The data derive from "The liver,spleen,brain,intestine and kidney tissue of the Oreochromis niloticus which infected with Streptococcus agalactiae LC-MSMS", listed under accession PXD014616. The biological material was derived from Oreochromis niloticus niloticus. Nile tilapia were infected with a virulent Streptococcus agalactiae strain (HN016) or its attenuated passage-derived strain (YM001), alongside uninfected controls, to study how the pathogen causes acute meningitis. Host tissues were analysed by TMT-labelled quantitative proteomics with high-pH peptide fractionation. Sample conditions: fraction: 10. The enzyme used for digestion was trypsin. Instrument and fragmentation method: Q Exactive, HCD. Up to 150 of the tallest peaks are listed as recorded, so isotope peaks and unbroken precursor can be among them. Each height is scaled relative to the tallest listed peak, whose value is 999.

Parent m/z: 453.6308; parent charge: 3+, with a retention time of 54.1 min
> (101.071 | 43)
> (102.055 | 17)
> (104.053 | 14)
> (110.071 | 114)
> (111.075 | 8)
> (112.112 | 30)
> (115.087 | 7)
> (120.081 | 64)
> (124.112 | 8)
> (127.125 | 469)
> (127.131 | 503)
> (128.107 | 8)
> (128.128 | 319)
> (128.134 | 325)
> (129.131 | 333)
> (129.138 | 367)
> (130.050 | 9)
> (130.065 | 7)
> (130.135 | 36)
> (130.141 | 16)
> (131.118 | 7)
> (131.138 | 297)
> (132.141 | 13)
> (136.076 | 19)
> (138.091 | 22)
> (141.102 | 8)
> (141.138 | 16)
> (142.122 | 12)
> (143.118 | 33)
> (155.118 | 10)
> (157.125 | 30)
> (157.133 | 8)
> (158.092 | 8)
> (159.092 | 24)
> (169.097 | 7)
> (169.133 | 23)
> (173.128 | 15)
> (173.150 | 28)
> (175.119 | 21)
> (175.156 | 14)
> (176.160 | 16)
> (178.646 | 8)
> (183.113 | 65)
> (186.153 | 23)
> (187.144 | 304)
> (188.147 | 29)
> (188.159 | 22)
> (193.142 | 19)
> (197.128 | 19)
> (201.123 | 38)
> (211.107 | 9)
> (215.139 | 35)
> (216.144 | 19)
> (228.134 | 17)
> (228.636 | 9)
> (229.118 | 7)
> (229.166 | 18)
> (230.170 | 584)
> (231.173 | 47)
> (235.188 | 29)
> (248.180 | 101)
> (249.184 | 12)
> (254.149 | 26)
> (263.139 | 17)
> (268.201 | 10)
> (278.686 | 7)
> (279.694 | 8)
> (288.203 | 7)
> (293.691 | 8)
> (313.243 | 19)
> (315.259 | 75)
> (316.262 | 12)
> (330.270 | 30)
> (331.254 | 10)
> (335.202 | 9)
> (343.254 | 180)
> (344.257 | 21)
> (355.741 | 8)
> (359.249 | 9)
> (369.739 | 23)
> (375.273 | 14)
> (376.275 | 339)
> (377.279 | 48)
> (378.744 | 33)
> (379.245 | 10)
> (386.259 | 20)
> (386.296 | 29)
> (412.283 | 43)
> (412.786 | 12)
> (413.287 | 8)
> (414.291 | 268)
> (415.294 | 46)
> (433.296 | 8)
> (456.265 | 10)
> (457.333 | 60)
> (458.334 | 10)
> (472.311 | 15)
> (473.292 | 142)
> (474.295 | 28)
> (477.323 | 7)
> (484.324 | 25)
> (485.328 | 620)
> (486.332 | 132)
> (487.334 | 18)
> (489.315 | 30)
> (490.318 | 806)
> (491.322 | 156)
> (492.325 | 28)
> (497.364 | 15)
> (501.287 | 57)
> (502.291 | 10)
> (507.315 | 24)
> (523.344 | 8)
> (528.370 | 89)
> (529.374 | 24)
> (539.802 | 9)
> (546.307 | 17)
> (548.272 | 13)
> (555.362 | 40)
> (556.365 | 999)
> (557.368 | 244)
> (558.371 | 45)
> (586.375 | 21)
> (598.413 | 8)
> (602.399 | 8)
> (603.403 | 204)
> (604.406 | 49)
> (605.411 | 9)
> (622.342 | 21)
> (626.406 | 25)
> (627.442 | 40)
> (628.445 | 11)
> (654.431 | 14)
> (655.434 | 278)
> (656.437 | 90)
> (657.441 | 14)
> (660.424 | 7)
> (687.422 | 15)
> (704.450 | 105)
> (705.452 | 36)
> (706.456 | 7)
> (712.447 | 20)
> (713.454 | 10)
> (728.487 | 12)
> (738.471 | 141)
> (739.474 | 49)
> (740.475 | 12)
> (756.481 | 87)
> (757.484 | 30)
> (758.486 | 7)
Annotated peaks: 376.28 -> y1 +K(tmt); 490.32 -> y2 +N; 603.40 -> y3 +L; 704.45 -> y4 +T; 343.25 -> b1 +(tmt)-L; 414.29 -> b2 +A; 485.33 -> b3 +A; 556.37 -> b4 +A; 655.43 -> b5 +V; 756.48 -> b6 +T; 359.25 -> y1-NH3; 472.31 -> y2-H2O; 586.38 -> y3-NH3; 293.69 -> y3-NH3^2; 687.42 -> y4-NH3; 738.47 -> b6-H2O; 315.26 -> a1; 386.30 -> a2; 457.33 -> a3; 528.37 -> a4; 627.44 -> a5; 728.49 -> a6; 173.13 -> internal-VT-CO; 183.11 -> internal-VT-H2O; 187.14 -> internal-TL-CO; 197.13 -> internal-TL-H2O; 201.12 -> internal-VT; 215.14 -> internal-TL; 228.13 -> internal-LN; 230.17 -> cleaved tag; 127.13 -> reporter; 127.13 -> reporter; 128.13 -> reporter; 128.13 -> reporter; 129.13 -> reporter; 129.14 -> reporter; 130.14 -> reporter; 130.14 -> reporter; 131.14 -> reporter; 132.14 -> reporter M+1; 188.15 -> internal-TL-CO M+1; 231.17 -> cleaved tag M+1; 316.26 -> a1 M+1; 344.26 -> b1 M+1; 377.28 -> y1 M+1; 415.29 -> b2 M+1; 458.33 -> a3 M+1; 486.33 -> b3 M+1; 487.33 -> b3 M+2; 491.32 -> y2 M+1; 492.33 -> y2 M+2; 529.37 -> a4 M+1; 557.37 -> b4 M+1; 558.37 -> b4 M+2; 604.41 -> y3 M+1; 605.41 -> y3 M+2; 628.45 -> a5 M+1; 656.44 -> b5 M+1; 657.44 -> b5 M+2; 705.45 -> y4 M+1; 706.46 -> y4 M+2; 739.47 -> b6-H2O M+1; 740.48 -> b6-H2O M+2; 757.48 -> b6 M+1; 758.49 -> b6 M+2
Peptide matches:
- (tmt)-LAAAVTLNK(tmt), 99%
Modifications: a TMT 6/10/11-plex tag on the N-terminus and a TMT 6/10/11-plex tag on K9
Molecular formula: C56[13C]8H113N13[15N]2O16
Bond coverage: 8 of 8
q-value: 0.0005
Protein match: Bactericidal permeability-increasing protein (LOC100695019, A0A669CGK3)
Organism: Oreochromis niloticus